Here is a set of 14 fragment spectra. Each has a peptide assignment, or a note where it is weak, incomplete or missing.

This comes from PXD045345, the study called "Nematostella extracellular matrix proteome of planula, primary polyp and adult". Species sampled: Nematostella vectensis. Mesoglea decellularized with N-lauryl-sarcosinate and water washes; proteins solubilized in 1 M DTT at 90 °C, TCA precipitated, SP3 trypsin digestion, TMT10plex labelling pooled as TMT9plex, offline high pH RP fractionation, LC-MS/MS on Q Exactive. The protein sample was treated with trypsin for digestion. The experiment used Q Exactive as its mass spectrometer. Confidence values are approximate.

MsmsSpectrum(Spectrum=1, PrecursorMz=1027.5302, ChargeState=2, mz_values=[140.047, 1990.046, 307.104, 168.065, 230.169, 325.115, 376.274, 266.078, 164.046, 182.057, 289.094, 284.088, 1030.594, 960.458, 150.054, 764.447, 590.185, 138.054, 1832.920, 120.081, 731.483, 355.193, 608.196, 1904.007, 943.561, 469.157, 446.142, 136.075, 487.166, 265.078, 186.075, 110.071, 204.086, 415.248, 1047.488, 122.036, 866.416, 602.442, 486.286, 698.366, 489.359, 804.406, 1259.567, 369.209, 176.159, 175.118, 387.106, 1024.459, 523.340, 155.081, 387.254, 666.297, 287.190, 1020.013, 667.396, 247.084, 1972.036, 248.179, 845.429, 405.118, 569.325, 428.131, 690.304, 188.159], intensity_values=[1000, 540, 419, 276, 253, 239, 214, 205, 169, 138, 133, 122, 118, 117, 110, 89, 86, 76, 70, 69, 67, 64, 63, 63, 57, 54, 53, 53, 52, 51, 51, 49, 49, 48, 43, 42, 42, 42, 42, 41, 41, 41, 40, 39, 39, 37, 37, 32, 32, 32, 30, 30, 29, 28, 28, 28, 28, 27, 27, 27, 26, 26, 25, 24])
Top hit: (+229.16)-GQAM(+15.99)EFDSPDELLK(+229.16)
Confidence: strong, 90%
Labelled peaks:
376.27  y1
489.36  y2
602.44  y3
731.48  y4
943.56  y6
1030.59  y7
287.19  b1
415.25  b2
486.29  b3
1024.46  b7
569.33  b4-CH4SO
698.37  b5-CH4SO
845.43  b6-CH4SO
960.46  b7-CH4SO
1047.49  b8-CH4SO
1259.57  b10-CH4SO
387.25  a2
120.08  imm(F)
230.17  intact tag

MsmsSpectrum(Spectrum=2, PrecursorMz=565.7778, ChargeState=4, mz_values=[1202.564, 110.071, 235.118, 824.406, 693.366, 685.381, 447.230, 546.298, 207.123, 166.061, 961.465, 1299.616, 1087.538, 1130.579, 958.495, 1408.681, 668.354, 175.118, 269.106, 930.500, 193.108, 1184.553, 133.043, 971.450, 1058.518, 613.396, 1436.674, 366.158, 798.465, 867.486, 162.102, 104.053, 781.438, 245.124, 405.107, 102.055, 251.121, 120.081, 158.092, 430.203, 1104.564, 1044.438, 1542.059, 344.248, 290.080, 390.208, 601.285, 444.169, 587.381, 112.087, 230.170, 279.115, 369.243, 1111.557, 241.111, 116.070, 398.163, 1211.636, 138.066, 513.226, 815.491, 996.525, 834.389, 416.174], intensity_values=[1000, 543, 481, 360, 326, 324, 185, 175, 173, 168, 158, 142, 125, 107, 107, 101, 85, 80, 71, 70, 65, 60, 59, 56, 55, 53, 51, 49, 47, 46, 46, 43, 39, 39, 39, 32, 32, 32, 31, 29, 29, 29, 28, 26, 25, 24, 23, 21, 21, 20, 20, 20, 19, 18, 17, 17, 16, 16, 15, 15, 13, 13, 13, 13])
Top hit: (+229.16)-RPSDIC(+57.02)EDPHMFVGGASR
Confidence: very strong, 99%
Labelled peaks:
175.12  y1
390.21  y4
447.23  y5
546.30  y6
693.37  y7
824.41  y8
961.47  y9
1058.52  y10
685.38  b4
798.47  b5
958.50  b6
1087.54  b7
1202.56  b8
1299.62  b9
1436.67  b10
158.09  y1-NH3
245.12  y2-NH3
430.20  y5-NH3
668.35  b4-NH3
781.44  b5-NH3
1184.55  b8-H2O
930.50  a6
1408.68  a10
207.12  int(PH-CO)
235.12  int(PH)
241.11  int(HM-CO)
251.12  int(MF-CO)
269.11  int(HM)
279.12  int(MF)
290.08  int(C(+57.02)E)
366.16  int(PHM)
405.11  int(C(+57.02)ED)
416.17  int(HMF)
513.23  int(PHMF)
102.06  imm(E)
104.05  imm(M)
110.07  imm(H)
112.09  imm(R-NH3)
120.08  imm(F)
133.04  imm(C(cam))
230.17  intact tag

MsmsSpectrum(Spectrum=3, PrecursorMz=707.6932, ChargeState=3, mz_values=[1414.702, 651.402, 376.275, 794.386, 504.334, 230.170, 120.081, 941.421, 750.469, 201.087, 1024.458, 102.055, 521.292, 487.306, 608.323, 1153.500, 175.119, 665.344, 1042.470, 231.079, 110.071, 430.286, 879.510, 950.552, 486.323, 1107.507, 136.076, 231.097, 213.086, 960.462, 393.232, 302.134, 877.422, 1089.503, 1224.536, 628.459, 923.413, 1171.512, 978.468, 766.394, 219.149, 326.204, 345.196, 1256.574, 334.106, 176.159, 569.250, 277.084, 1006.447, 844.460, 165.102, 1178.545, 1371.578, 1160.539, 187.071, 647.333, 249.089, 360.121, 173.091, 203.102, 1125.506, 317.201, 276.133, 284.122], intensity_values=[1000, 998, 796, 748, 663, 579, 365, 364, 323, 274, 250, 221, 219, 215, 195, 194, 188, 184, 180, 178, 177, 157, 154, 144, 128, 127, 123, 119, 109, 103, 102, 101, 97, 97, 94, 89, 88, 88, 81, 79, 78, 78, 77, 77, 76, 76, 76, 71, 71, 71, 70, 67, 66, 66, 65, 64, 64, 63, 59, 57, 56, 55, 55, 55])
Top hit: (+229.16)-YQSGEM(+15.99)TEAEVFQK(+229.16)
Confidence: very strong, 99%
Labelled peaks:
376.28  y1
504.33  y2
651.40  y3
326.20  y3^2
750.47  y4
879.51  y5
950.55  y6
393.23  b1
521.29  b2
608.32  b3
665.34  b4
794.39  b5
941.42  b6
1042.47  b7
1171.51  b8
1371.58  b10
486.32  y2-H2O
487.31  y2-NH3
647.33  b4-H2O
877.42  b6-CH4SO
923.41  b6-H2O
978.47  b7-CH4SO
1024.46  b7-H2O
1107.51  b8-CH4SO
1153.50  b8-H2O
1178.55  b9-CH4SO
1224.54  b9-H2O
766.39  a5
173.09  int(EA-CO)
187.07  int(GE)
201.09  int(EA)
203.10  int(TE-CO)
213.09  int(TE-H2O)
231.08  int(M(+15.99)T-H2O)
231.10  int(TE)
249.09  int(M(+15.99)T)
276.13  int(FQ)
277.08  int(EM(+15.99))
284.12  int(TEA-H2O)
302.13  int(TEA)
334.11  int(GEM(+15.99))
102.06  imm(E)
120.08  imm(F)
136.08  imm(Y)
230.17  intact tag

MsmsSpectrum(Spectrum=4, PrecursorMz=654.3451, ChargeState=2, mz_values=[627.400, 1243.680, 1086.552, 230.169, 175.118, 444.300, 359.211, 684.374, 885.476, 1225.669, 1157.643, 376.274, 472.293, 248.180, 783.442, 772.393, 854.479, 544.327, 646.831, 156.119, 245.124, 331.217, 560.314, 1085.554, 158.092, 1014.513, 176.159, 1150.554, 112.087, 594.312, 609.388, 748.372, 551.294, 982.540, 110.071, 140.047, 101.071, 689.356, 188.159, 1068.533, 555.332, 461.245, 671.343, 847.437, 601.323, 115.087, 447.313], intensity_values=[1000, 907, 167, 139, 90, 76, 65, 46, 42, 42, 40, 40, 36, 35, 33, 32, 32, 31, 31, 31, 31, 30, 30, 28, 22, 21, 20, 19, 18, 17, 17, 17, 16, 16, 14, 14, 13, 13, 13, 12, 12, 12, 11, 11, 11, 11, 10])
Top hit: (+229.16)-EIM(+15.99)EVAQSR
Confidence: strong, 90%
Labelled peaks:
175.12  y1
461.25  y4
560.31  y5
689.36  y6
359.21  b1
472.29  b2
748.37  b4
847.44  b5
158.09  y1-NH3
245.12  y2-NH3
671.34  y6-H2O
772.39  y7-CH4SO
885.48  y8-CH4SO
555.33  b3-CH4SO
601.32  b3-H2O
684.37  b4-CH4SO
783.44  b5-CH4SO
854.48  b6-CH4SO
982.54  b7-CH4SO
331.22  a1
444.30  a2
101.07  imm(Q)
112.09  imm(R-NH3)
230.17  intact tag

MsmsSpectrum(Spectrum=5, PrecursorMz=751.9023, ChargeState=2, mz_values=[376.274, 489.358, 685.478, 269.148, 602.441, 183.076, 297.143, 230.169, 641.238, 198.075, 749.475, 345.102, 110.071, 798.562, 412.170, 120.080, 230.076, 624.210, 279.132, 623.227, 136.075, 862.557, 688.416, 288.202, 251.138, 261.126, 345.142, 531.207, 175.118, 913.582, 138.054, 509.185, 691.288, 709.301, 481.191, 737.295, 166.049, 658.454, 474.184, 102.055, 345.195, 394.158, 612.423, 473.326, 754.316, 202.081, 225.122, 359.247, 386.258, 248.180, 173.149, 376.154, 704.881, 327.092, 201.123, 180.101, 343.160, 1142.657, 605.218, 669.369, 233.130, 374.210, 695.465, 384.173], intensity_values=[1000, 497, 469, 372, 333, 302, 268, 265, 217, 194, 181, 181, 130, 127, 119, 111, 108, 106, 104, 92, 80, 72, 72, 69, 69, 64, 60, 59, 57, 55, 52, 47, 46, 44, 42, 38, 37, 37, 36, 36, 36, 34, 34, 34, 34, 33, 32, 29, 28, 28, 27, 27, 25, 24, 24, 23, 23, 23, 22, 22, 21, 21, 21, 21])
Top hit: unassigned

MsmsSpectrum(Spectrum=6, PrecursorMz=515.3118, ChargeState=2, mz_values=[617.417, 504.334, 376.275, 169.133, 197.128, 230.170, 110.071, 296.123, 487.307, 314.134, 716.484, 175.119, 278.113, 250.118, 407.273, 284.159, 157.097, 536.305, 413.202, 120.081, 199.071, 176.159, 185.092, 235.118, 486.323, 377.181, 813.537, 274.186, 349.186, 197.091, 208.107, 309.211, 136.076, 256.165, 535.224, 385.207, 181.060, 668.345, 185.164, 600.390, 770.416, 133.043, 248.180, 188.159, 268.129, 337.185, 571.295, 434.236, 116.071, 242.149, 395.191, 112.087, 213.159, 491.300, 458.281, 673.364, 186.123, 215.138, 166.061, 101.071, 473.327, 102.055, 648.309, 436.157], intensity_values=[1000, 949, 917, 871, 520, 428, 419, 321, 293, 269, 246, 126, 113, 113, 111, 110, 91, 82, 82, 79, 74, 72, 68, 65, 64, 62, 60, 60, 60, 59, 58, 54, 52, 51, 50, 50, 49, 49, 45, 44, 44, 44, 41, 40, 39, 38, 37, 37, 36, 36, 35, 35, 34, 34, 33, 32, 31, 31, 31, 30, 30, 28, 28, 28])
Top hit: (+42.01)-SSPVLQK(+229.16)
Confidence: strong, 85%
Labelled peaks:
376.28  y1
504.33  y2
617.42  y3
716.48  y4
813.54  y5
407.27  y5^2
314.13  b3
413.20  b4
486.32  y2-H2O
487.31  y2-NH3
600.39  y3-NH3
199.07  b2-H2O
296.12  b3-H2O
395.19  b4-H2O
102.06  a1
385.21  a4
157.10  int(SP-CO)
169.13  int(PV-CO)
185.09  int(SP)
185.16  int(VL-CO)
197.13  int(PV)
213.16  int(VL)
242.15  int(LQ)
284.16  int(SPV)
101.07  imm(Q)
230.17  intact tag

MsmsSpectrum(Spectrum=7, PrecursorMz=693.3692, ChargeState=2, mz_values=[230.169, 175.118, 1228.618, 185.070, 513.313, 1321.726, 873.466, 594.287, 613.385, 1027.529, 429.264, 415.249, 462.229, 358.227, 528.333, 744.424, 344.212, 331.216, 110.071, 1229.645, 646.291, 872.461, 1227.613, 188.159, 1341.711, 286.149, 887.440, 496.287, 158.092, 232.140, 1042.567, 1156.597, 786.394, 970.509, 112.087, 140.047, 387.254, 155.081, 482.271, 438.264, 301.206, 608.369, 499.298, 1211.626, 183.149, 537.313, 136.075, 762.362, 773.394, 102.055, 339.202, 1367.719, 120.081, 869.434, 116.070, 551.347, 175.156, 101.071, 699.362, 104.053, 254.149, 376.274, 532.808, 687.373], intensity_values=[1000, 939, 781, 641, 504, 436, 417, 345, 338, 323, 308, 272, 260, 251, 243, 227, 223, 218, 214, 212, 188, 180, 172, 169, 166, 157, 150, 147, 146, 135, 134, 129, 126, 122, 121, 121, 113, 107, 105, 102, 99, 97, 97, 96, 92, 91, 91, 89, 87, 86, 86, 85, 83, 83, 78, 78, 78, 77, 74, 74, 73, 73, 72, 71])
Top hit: (+229.16)-EGPWSTPGVAR
Confidence: strong, 90%
Labelled peaks:
175.12  y1
499.30  y5
687.37  y7
873.47  y8
970.51  y9
1027.53  y10
699.36  b4
786.39  b5
887.44  b6
1211.63  b10
158.09  y1-NH3
482.27  y5-NH3
869.43  b6-H2O
331.22  a1
254.15  int(PGV)
102.06  imm(E)
112.09  imm(R-NH3)
230.17  intact tag

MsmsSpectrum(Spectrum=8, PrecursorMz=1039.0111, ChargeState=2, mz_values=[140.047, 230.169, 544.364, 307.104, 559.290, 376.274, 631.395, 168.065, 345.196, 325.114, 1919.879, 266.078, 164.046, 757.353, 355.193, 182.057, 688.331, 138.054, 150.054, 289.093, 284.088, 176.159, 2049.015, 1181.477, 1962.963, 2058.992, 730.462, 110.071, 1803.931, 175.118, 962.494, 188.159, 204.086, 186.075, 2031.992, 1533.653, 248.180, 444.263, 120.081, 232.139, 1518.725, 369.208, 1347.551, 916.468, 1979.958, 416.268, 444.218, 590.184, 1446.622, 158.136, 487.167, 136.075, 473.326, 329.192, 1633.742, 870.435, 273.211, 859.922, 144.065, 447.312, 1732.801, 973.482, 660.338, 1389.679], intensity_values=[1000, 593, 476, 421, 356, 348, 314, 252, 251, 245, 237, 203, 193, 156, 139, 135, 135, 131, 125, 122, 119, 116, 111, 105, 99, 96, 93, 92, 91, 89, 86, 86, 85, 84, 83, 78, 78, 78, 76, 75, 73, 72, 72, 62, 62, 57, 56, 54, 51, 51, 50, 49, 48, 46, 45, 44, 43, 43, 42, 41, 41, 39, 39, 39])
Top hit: unassigned

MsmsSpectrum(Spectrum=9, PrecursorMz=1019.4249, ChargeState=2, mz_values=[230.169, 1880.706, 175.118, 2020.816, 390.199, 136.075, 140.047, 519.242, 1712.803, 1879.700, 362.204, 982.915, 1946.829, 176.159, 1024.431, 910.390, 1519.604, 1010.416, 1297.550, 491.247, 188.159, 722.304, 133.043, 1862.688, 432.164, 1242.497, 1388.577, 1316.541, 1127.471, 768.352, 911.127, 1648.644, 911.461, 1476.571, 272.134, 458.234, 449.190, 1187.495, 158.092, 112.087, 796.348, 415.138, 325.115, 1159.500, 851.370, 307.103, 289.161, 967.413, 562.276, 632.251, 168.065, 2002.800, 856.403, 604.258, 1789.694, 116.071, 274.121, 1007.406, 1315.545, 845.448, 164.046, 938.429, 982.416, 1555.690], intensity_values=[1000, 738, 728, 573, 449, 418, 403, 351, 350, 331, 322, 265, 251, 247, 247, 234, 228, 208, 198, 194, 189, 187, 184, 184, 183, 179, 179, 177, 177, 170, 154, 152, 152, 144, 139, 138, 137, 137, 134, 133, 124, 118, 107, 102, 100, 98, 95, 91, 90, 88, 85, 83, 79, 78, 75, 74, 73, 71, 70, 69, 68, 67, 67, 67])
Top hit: no confident match

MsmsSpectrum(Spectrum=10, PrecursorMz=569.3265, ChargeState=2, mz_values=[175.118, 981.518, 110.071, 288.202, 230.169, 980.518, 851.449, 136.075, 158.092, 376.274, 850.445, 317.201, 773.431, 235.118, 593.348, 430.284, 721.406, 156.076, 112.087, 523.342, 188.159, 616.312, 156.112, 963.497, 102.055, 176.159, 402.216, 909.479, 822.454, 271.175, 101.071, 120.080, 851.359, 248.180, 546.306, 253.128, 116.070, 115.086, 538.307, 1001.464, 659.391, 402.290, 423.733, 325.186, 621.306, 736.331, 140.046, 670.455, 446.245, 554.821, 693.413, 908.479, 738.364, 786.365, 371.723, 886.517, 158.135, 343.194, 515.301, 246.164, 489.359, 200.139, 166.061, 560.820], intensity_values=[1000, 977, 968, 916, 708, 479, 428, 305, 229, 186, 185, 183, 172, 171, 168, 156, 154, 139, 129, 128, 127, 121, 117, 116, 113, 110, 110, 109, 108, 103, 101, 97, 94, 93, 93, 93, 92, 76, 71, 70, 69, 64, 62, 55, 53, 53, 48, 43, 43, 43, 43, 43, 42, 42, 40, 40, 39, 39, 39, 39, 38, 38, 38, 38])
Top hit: (+229.16)-SIYQEIR
Confidence: moderate, 75%
Other possibilities: (+229.16)-SLFSGEIR, very weak, 5%
More than one sequence is compatible with the scan.
Labelled peaks, taking the likeliest candidate:
175.12  y1
288.20  y2
317.20  b1
430.28  b2
593.35  b3
721.41  b4
850.45  b5
158.09  y1-NH3
271.18  y2-NH3
402.29  a2
693.41  a4
822.45  a5
101.07  imm(Q)
102.06  imm(E)
112.09  imm(R-NH3)
136.08  imm(Y)
230.17  intact tag

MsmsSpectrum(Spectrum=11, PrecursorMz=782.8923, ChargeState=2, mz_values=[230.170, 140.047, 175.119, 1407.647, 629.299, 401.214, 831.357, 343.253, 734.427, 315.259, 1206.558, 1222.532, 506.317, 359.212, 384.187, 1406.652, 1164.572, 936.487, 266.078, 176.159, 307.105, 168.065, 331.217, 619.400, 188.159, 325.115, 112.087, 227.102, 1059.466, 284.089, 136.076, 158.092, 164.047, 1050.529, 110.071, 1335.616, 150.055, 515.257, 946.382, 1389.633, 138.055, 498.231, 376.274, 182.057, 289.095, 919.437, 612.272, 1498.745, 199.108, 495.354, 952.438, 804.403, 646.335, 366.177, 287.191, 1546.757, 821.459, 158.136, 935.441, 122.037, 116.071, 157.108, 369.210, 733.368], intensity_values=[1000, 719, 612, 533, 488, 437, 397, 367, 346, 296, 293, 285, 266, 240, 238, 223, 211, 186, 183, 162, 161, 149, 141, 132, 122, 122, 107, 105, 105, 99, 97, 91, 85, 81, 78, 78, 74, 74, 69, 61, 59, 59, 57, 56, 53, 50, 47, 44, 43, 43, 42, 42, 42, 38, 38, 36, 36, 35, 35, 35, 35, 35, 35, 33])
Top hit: (+229.16)-EPSSMASPMSVGR
Confidence: weak, 60%
Labelled peaks:
175.12  y1
646.34  y6
733.37  y7
804.40  y8
935.44  y9
1206.56  y12
359.21  b1
919.44  b7
157.11  y1-H2O
158.09  y1-NH3
401.21  y4-NH3
331.22  a1
112.09  imm(R-NH3)
230.17  intact tag

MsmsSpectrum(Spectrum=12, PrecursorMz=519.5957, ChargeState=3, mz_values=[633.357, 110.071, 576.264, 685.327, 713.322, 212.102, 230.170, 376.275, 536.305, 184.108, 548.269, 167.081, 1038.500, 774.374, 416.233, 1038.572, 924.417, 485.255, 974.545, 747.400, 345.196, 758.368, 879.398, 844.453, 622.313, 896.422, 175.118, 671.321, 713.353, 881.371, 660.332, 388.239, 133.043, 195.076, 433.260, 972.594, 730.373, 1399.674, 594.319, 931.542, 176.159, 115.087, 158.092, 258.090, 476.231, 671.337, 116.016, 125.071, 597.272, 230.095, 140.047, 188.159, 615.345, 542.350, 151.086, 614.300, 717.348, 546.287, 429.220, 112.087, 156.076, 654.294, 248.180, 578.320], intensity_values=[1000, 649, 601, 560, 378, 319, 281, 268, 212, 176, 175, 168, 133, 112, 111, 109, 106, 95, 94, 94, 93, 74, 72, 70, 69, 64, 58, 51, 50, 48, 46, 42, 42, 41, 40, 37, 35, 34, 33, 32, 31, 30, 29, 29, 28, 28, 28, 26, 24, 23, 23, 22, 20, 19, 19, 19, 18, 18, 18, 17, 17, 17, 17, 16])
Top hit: (+229.16)-DAC(+57.02)HPNPC(+57.02)K(+229.16)
Confidence: very strong, 99%
Labelled peaks:
376.28  y1
536.31  y2
633.36  y3
747.40  y4
844.45  y5
345.20  b1
416.23  b2
576.26  b3
713.32  b4
924.42  b6
615.35  y3-H2O
730.37  y4-NH3
388.24  a2
548.27  a3
685.33  a4
896.42  a6
184.11  int(PN-CO)
212.10  int(PN)
230.10  int(PC(+57.02)-CO)
258.09  int(PC(+57.02))
110.07  imm(H)
133.04  imm(C(cam))
230.17  intact tag

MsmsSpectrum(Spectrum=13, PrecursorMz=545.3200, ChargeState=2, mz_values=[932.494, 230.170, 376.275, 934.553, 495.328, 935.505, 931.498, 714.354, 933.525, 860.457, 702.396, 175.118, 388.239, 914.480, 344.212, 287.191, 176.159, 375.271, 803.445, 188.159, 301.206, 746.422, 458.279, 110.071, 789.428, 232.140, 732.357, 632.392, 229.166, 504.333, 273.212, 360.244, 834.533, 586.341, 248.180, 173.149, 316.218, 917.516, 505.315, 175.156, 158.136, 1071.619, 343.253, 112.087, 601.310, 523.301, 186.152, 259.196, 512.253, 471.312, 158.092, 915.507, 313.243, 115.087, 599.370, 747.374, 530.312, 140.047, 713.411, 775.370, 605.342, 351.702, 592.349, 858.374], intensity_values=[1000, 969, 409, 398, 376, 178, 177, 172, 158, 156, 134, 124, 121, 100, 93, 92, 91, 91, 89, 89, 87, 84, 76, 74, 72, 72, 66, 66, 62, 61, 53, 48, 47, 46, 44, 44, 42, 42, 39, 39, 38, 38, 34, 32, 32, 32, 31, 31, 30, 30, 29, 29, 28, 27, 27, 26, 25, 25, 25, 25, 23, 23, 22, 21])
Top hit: (+229.16)-GGPGSEK(+229.16)
Confidence: weak, 55%
Labelled peaks:
376.28  y1
505.32  y2
592.35  y3
746.42  y5
803.45  y6
287.19  b1
344.21  b2
714.35  b6
259.20  a1
316.22  a2
230.17  intact tag

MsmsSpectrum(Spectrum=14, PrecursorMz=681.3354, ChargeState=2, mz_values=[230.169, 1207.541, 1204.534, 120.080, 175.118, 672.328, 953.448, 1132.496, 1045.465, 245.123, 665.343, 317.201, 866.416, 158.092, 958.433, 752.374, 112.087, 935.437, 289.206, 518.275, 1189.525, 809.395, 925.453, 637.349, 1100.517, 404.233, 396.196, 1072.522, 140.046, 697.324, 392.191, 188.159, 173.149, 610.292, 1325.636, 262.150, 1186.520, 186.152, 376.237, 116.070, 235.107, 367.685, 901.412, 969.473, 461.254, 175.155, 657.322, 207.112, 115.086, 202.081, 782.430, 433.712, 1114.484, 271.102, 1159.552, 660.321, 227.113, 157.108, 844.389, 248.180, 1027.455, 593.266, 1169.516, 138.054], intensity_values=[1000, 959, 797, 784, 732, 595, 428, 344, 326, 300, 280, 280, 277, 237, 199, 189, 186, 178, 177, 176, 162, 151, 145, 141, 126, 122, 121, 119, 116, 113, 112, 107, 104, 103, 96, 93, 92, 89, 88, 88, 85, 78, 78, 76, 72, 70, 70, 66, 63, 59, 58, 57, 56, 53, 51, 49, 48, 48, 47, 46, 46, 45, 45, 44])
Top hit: none found